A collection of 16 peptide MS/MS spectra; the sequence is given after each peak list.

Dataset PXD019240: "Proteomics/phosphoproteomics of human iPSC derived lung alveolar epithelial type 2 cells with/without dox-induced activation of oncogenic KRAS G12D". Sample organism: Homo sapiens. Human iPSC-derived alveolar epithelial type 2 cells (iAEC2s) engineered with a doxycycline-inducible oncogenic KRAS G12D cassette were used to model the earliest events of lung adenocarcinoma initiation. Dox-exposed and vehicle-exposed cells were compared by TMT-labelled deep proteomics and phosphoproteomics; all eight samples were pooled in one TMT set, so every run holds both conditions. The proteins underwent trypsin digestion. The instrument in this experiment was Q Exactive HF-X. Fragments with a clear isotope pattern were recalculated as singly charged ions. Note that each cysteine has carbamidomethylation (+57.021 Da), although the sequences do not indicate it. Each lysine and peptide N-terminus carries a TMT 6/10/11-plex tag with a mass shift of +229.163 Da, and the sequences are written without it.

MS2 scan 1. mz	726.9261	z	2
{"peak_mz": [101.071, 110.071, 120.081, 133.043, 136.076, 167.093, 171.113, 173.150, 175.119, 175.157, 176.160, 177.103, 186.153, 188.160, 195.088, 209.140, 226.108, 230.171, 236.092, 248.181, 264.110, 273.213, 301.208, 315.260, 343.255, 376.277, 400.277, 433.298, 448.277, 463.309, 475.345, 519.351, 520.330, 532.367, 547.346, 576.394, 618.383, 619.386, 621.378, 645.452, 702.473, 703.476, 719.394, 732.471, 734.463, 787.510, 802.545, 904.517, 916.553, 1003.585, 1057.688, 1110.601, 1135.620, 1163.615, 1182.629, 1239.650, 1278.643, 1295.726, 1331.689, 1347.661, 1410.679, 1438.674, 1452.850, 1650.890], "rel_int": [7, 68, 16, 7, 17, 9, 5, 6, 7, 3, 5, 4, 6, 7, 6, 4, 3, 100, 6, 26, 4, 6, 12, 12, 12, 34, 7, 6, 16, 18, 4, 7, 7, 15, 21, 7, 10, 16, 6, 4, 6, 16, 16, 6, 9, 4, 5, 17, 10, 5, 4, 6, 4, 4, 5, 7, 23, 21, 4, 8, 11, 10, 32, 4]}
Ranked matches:
- LGFGDLTSGK 0.99
Intensity explained: 38%
Organism: Homo sapiens
Interpreted peaks: 376.277 y1, 433.298 y2, 520.330 y3, 621.378 y4, 734.463 y5, 1110.601 y9, 343.255 b1, 400.277 b2, 547.346 b3, 719.394 b5, 315.260 a1, 519.351 a3, 1452.850 prec, 120.081 F immonium, 230.171 cleaved tag

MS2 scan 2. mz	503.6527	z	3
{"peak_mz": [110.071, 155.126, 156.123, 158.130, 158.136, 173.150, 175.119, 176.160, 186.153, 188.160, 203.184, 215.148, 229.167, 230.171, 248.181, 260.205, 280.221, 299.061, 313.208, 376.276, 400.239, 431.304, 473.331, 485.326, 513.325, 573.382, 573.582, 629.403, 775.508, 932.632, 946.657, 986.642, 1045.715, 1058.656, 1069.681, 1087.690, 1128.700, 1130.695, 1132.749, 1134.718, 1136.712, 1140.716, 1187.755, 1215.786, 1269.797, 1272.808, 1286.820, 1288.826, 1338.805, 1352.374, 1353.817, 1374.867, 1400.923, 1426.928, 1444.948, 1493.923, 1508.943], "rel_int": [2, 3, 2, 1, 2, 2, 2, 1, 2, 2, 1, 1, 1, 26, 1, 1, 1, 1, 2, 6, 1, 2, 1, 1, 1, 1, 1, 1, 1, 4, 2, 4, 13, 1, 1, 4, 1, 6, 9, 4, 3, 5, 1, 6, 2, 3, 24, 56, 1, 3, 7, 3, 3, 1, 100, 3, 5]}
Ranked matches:
- M[Oxidation]SLAQKK 0.90
Intensity explained: 20%
Organism: Homo sapiens
Interpreted peaks: 376.276 y1, 431.304 y3^2+, 932.632 y4, 1045.715 y5, 1132.749 y6, 400.239 b2-CH4SO, 513.325 b3-CH4SO, 1069.681 b6-CH4SO, 1508.943 prec, 230.171 cleaved tag

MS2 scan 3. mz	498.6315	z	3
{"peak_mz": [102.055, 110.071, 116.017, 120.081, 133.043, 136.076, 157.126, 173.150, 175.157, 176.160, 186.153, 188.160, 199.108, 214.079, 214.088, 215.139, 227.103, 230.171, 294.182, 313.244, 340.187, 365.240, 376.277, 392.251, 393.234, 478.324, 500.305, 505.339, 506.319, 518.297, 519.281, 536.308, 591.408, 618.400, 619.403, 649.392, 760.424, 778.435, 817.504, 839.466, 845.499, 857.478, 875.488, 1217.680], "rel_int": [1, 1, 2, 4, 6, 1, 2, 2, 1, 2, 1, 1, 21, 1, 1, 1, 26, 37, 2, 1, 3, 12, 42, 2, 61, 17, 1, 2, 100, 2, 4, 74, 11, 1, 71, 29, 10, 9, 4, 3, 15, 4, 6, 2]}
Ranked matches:
- YLIPELCK 0.99
Intensity explained: 94%
Organism: Homo sapiens
Interpreted peaks: 376.277 y1, 536.308 y2, 649.392 y3, 778.435 y4, 875.488 y5, 393.234 b1, 506.319 b2, 619.403 b3, 845.499 b5, 518.297 y2-H2O, 519.281 y2-NH3, 760.424 y4-H2O, 857.478 y5-H2O, 365.240 a1, 478.324 a2, 591.408 a3, 817.504 a5, 199.108 internal PE-CO, 227.103 internal PE, 340.187 internal IPE, 102.055 E immonium, 133.043 C(cam) immonium, 136.076 Y immonium, 230.171 cleaved tag

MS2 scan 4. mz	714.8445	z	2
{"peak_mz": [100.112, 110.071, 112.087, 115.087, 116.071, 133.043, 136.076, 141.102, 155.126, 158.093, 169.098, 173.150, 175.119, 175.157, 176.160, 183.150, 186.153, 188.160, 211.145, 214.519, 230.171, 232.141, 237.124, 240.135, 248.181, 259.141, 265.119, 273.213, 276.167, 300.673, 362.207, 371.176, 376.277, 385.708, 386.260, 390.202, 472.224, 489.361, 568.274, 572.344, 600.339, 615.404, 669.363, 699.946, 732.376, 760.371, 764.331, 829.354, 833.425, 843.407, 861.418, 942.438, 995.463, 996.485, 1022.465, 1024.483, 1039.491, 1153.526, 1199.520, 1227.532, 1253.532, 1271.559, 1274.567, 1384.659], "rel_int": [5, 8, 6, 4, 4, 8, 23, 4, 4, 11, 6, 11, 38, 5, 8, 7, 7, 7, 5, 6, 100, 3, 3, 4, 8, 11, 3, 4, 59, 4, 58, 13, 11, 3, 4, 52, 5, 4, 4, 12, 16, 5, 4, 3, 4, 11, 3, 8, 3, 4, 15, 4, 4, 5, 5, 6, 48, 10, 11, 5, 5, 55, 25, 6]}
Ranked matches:
- CPLCTYETR 0.99
Intensity explained: 69%
Organism: Homo sapiens
Interpreted peaks: 175.119 y1, 276.167 y2, 568.274 y4, 829.354 y6, 942.438 y7, 1039.491 y8, 390.202 b1, 600.339 b3, 760.371 b4, 861.418 b5, 1024.483 b6, 1153.526 b7, 158.093 y1-NH3, 259.141 y2-NH3, 1022.465 y8-NH3, 843.407 b5-H2O, 362.207 a1, 572.344 a3, 732.376 a4, 833.425 a5, 996.485 a6, 183.150 internal PL-CO, 211.145 internal PL, 237.124 internal TY-CO, 265.119 internal TY, 371.176 internal PLC, 472.224 internal PLCT, 764.331 internal PLCTYE, 112.087 R-NH3 immonium, 133.043 C(cam) immonium, 136.076 Y immonium, 230.171 cleaved tag

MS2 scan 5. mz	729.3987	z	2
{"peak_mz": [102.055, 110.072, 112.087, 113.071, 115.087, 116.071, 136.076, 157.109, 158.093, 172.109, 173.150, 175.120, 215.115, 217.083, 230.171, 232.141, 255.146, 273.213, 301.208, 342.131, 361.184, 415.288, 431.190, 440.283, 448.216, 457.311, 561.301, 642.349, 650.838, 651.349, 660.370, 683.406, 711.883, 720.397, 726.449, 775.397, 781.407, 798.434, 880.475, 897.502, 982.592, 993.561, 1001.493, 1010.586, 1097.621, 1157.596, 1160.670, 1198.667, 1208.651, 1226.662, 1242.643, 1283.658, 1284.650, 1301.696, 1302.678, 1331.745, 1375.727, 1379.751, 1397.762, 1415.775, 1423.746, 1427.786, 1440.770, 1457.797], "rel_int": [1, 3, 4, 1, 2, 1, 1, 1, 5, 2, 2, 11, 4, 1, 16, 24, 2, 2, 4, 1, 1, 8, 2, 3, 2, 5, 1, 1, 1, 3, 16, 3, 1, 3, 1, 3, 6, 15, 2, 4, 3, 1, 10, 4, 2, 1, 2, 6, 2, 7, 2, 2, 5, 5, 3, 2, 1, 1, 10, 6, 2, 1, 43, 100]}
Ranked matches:
- ARPEDVISEGR 0.99
Intensity explained: 71%
Organism: Homo sapiens
Interpreted peaks: 175.120 y1, 232.141 y2, 361.184 y3, 448.216 y4, 561.301 y5, 660.370 y6, 775.397 y7, 1001.493 y9, 1157.596 y10, 301.208 b1, 457.311 b2, 683.406 b4, 798.434 b5, 897.502 b6, 1010.586 b7, 1097.621 b8, 1226.662 b9, 642.349 b10^2+, 157.109 y1-H2O, 158.093 y1-NH3, 215.115 y2-NH3, 431.190 y4-NH3, 440.283 b2-NH3, 781.407 b5-NH3, 880.475 b6-NH3, 993.561 b7-NH3, 1208.651 b9-H2O, 273.213 a1, 982.592 a7, 1198.667 a9, 720.397 prec-H2O^2+, 1457.797 prec, 342.131 internal PED, 102.055 E immonium, 112.087 R-NH3 immonium, 230.171 cleaved tag

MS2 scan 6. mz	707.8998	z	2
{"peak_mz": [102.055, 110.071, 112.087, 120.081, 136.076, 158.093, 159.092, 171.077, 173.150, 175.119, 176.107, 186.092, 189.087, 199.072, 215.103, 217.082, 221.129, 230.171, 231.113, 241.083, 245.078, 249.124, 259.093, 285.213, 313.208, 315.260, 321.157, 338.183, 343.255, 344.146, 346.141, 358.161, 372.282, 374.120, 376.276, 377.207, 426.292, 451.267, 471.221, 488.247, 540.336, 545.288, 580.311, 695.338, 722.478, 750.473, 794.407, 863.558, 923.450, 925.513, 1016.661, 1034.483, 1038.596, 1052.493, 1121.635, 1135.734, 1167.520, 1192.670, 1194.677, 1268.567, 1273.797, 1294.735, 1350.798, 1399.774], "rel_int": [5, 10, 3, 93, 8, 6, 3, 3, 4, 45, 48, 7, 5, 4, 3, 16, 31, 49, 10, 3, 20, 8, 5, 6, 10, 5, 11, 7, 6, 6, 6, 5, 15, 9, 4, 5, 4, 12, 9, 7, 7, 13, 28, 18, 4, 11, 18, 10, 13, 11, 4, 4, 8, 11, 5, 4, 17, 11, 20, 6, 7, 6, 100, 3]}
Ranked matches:
- M[Oxidation]IGGPILPSER 0.90
Intensity explained: 21%
Organism: Homo sapiens
Interpreted peaks: 175.119 y1, 488.247 y4, 925.513 y9, 1038.596 y10, 377.207 b1, 158.093 y1-NH3, 471.221 y4-NH3, 426.292 b2-CH4SO, 540.336 b4-CH4SO, 750.473 b6-CH4SO, 863.558 b7-CH4SO, 102.055 E immonium, 112.087 R-NH3 immonium, 230.171 cleaved tag

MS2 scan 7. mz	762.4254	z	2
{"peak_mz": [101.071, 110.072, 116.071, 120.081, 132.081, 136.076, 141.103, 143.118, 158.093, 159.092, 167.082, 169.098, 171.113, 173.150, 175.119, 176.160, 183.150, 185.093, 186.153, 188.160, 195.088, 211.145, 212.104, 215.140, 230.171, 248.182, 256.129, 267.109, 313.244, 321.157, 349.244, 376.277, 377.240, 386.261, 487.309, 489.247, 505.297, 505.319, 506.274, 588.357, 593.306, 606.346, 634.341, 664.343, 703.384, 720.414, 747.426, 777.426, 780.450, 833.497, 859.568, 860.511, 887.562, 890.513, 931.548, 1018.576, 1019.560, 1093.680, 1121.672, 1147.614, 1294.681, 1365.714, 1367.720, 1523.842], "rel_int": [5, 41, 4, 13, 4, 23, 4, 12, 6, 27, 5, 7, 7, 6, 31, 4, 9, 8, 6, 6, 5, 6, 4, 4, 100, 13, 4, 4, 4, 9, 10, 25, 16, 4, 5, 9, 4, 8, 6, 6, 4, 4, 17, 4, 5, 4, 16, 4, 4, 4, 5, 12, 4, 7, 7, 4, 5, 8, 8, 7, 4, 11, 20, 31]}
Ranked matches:
- FQELLASPAYR 0.99
Intensity explained: 53%
Organism: Homo sapiens
Interpreted peaks: 175.119 y1, 506.274 y4, 593.306 y5, 664.343 y6, 777.426 y7, 890.513 y8, 1019.560 y9, 1147.614 y10, 377.240 b1, 505.297 b2, 634.341 b3, 747.426 b4, 860.511 b5, 931.548 b6, 1018.576 b7, 158.093 y1-NH3, 321.157 y2-NH3, 489.247 y4-NH3, 349.244 a1, 606.346 a3, 1523.842 prec, 256.129 internal ASP, 101.071 Q immonium, 120.081 F immonium, 136.076 Y immonium, 230.171 cleaved tag

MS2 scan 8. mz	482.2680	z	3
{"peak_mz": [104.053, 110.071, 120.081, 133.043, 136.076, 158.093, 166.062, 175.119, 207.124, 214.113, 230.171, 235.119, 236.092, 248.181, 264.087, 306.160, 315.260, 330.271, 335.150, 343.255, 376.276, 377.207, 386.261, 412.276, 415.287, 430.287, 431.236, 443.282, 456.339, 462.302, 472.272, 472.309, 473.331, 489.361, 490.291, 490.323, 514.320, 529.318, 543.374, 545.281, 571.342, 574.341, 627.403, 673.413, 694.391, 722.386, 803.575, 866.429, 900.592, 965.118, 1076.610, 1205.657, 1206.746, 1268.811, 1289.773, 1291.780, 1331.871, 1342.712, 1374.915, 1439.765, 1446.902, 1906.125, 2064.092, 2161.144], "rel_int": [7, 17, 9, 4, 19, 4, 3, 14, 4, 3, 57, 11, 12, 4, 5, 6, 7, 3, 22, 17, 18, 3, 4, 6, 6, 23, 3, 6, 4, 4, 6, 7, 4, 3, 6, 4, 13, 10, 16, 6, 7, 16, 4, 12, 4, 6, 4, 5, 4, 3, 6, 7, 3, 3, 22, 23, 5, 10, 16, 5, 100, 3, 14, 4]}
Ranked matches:
- GGVALCLNAQGR 0.90
Intensity explained: 17%
Organism: Homo sapiens
Interpreted peaks: 175.119 y1, 431.236 y4, 545.281 y5, 443.282 b3, 514.320 b4, 627.403 b5, 158.093 y1-NH3, 415.287 a3, 133.043 C(cam) immonium, 230.171 cleaved tag

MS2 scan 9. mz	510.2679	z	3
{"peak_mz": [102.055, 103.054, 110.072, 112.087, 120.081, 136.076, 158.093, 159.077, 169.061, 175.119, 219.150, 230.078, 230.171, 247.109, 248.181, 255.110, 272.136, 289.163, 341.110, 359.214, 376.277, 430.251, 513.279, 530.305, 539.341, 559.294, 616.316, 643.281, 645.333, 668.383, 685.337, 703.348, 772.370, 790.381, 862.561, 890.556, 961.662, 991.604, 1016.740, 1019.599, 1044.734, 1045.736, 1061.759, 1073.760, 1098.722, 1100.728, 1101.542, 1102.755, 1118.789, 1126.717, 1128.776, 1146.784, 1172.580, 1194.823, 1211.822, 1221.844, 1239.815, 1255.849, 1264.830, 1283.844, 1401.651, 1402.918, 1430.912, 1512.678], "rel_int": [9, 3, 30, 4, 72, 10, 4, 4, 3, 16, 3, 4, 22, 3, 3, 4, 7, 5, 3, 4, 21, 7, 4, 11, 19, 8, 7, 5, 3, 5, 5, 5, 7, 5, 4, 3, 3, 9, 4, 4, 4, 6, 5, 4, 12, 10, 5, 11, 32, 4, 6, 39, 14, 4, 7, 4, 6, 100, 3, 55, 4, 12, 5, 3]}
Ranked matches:
- EAEGSSAEYK 0.90
Intensity explained: 18%
Organism: Homo sapiens
Interpreted peaks: 376.277 y1, 539.341 y2, 668.383 y3, 359.214 b1, 430.251 b2, 559.294 b3, 616.316 b4, 703.348 b5, 790.381 b6, 685.337 b5-H2O, 772.370 b6-H2O, 102.055 E immonium, 136.076 Y immonium, 230.171 cleaved tag

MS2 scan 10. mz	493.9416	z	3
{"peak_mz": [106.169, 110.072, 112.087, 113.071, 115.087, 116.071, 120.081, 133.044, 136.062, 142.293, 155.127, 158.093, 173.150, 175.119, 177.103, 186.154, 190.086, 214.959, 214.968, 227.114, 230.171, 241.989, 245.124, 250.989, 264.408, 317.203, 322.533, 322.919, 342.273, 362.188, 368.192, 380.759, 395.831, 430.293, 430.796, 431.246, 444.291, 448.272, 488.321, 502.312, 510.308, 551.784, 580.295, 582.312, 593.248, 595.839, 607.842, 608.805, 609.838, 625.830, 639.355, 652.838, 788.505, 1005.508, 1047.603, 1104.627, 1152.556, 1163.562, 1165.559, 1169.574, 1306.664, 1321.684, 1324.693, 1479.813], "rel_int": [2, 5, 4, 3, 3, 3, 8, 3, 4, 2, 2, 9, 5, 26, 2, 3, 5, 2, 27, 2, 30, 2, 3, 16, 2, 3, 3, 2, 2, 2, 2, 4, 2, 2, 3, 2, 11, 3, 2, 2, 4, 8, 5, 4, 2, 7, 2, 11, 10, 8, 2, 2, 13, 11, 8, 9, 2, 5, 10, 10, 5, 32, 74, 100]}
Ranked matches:
- SNKVCGNSR 0.99
Intensity explained: 42%
Organism: Homo sapiens
Interpreted peaks: 175.119 y1, 593.248 y5, 582.312 y8^2+, 317.203 b1, 431.246 b2, 788.505 b3, 444.291 b4^2+, 1047.603 b5, 1104.627 b6, 609.838 b7^2+, 158.093 y1-NH3, 245.124 y2-NH3, 1479.813 prec, 112.087 R-NH3 immonium, 133.044 C(cam) immonium, 230.171 cleaved tag

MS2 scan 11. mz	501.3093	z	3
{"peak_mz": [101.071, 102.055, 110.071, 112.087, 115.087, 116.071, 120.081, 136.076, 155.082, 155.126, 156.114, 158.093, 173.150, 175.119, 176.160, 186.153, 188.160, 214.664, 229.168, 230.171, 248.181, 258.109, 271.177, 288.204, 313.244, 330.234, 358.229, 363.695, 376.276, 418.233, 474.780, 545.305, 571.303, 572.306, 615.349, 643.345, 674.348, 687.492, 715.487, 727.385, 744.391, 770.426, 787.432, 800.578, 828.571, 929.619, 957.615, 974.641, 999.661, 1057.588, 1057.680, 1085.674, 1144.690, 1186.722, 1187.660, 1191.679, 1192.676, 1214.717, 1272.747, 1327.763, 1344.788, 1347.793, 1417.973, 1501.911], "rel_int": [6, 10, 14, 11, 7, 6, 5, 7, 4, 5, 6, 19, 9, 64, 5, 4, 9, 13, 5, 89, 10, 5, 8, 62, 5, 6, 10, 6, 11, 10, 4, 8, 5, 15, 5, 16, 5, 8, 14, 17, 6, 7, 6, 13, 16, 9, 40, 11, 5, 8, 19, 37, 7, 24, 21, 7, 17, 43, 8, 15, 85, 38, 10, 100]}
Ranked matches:
- QKIEQELR 0.99
Intensity explained: 59%
Organism: Homo sapiens
Interpreted peaks: 175.119 y1, 288.204 y2, 545.305 y4, 674.348 y5, 787.432 y6, 1144.690 y7, 358.229 b1, 715.487 b2, 828.571 b3, 957.615 b4, 1085.674 b5, 1214.717 b6, 158.093 y1-NH3, 271.177 y2-NH3, 330.234 a1, 687.492 a2, 800.578 a3, 929.619 a4, 1057.680 a5, 1186.722 a6, 1501.911 prec, 101.071 Q immonium, 102.055 E immonium, 112.087 R-NH3 immonium, 230.171 cleaved tag

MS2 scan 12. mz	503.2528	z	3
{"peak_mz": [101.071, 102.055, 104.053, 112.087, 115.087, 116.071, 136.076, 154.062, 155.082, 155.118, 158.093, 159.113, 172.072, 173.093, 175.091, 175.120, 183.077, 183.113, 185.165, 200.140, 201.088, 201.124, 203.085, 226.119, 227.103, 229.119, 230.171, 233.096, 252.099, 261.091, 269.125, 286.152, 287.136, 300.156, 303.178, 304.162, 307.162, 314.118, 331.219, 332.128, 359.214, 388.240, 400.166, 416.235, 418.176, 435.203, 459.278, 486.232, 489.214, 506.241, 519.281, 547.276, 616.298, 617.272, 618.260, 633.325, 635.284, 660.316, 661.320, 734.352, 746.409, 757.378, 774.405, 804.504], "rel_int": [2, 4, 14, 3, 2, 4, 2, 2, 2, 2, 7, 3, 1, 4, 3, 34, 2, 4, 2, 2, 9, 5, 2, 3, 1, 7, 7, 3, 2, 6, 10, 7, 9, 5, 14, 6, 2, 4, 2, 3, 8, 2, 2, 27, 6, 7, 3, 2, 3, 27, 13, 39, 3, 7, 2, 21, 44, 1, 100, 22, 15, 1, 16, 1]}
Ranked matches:
- EGMNIVEAMER 0.99
Intensity explained: 87%
Organism: Homo sapiens
Interpreted peaks: 175.120 y1, 304.162 y2, 435.203 y3, 506.241 y4, 635.284 y5, 734.352 y6, 359.214 b1, 416.235 b2, 547.276 b3, 661.320 b4, 774.405 b5, 158.093 y1-NH3, 286.152 y2-H2O, 287.136 y2-NH3, 418.176 y3-NH3, 489.214 y4-NH3, 617.272 y5-H2O, 618.260 y5-NH3, 757.378 b5-NH3, 331.219 a1, 388.240 a2, 519.281 a3, 633.325 a4, 746.409 a5, 173.093 internal EA-CO, 175.091 internal AM-CO, 183.077 internal EA-H2O, 201.088 internal EA, 201.124 internal VE-CO, 203.085 internal AM, 229.119 internal VE, 233.096 internal ME-CO, 261.091 internal ME, 300.156 internal VEA, 314.118 internal EAM-H2O, 332.128 internal EAM, 102.055 E immonium, 104.053 M immonium, 112.087 R-NH3 immonium, 230.171 cleaved tag

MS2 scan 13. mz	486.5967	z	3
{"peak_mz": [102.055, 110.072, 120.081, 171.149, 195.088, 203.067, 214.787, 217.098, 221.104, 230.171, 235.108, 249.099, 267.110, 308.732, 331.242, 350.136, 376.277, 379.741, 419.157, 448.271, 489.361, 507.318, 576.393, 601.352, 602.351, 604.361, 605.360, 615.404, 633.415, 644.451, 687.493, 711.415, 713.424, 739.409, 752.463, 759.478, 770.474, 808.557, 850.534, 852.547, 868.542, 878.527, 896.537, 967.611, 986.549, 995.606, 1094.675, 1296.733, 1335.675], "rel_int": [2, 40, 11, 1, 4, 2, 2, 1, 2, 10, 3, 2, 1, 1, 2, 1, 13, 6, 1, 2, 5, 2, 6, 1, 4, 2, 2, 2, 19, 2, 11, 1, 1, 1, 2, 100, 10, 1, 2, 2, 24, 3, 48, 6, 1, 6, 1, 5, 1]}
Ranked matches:
- SM[Oxidation]STEGLMK 0.85
Intensity explained: 7%
Organism: Homo sapiens
Interpreted peaks: 376.277 y1, 507.318 y2, 102.055 E immonium, 230.171 cleaved tag

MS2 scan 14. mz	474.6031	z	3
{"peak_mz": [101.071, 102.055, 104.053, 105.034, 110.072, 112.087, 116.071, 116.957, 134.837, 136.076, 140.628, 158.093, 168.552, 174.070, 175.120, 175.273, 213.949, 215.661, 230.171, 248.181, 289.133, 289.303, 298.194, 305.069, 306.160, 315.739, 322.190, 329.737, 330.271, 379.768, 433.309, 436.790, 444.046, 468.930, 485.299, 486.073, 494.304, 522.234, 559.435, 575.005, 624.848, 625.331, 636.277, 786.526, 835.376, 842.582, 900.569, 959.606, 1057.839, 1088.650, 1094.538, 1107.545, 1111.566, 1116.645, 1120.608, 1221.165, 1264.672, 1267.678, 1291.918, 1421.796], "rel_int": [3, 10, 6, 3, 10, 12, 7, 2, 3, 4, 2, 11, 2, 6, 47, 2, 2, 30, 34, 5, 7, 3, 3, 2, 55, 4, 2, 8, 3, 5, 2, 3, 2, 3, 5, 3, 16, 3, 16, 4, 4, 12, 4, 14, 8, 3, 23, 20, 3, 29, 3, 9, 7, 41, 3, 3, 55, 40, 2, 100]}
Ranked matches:
- KAQNSEMR 0.99
Intensity explained: 62%
Organism: Homo sapiens
Interpreted peaks: 175.120 y1, 306.160 y2, 522.234 y4, 636.277 y5, 835.376 y7, 329.737 b2^2+, 786.526 b3, 900.569 b4, 494.304 b5^2+, 1116.645 b6, 158.093 y1-NH3, 289.133 y2-NH3, 485.299 b5-H2O^2+, 559.435 a1, 1088.650 a6, 468.930 prec-NH3^3+, 1421.796 prec, 101.071 Q immonium, 102.055 E immonium, 104.053 M immonium, 112.087 R-NH3 immonium, 230.171 cleaved tag

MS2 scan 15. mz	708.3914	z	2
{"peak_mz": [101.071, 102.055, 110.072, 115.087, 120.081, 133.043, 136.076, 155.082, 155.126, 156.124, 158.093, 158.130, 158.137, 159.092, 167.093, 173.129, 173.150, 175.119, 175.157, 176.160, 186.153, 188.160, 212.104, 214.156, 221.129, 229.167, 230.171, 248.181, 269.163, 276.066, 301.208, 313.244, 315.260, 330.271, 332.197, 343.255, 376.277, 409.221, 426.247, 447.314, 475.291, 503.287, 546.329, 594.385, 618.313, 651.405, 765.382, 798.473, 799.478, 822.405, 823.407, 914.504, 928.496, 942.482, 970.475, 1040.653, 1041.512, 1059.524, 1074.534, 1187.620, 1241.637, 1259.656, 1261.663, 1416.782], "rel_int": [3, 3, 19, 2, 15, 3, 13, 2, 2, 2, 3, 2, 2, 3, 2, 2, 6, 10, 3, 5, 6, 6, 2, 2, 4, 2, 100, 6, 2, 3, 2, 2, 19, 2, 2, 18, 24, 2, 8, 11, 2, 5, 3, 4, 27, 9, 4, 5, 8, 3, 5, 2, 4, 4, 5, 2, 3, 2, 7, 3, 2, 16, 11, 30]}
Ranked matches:
- ICDFGFAK 0.85
- LCDFGFAK 0.10
I/L variants: identical fragment masses.
Intensity explained: 50%
Interpreted peaks (best match): 376.277 y1, 447.314 y2, 594.385 y3, 651.405 y4, 798.473 y5, 343.255 b1, 503.287 b2, 618.313 b3, 765.382 b4, 822.405 b5, 315.260 a1, 475.291 a2, 120.081 F immonium, 133.043 C(cam) immonium, 230.171 cleaved tag

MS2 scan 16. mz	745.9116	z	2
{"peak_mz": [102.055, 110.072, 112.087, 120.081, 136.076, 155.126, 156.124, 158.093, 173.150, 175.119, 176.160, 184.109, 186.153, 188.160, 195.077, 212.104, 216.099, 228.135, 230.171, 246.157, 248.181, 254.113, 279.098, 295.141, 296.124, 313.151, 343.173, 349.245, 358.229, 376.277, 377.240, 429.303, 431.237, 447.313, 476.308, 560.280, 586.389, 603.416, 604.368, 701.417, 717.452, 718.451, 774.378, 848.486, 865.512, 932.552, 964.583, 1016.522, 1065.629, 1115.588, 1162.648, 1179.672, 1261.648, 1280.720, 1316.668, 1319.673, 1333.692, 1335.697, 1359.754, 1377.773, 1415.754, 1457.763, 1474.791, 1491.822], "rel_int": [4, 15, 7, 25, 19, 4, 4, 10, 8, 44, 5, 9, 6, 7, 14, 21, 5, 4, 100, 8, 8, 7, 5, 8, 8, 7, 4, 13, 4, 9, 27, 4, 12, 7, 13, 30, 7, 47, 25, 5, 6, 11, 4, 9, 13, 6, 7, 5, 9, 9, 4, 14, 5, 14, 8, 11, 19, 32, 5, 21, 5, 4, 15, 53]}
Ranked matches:
- FVQIVDEANAR 0.99
Intensity explained: 38%
Organism: Homo sapiens
Interpreted peaks: 175.119 y1, 246.157 y2, 431.237 y4, 560.280 y5, 774.378 y7, 377.240 b1, 476.308 b2, 604.368 b3, 717.452 b4, 158.093 y1-NH3, 343.173 y3-NH3, 349.245 a1, 102.055 E immonium, 112.087 R-NH3 immonium, 120.081 F immonium, 230.171 cleaved tag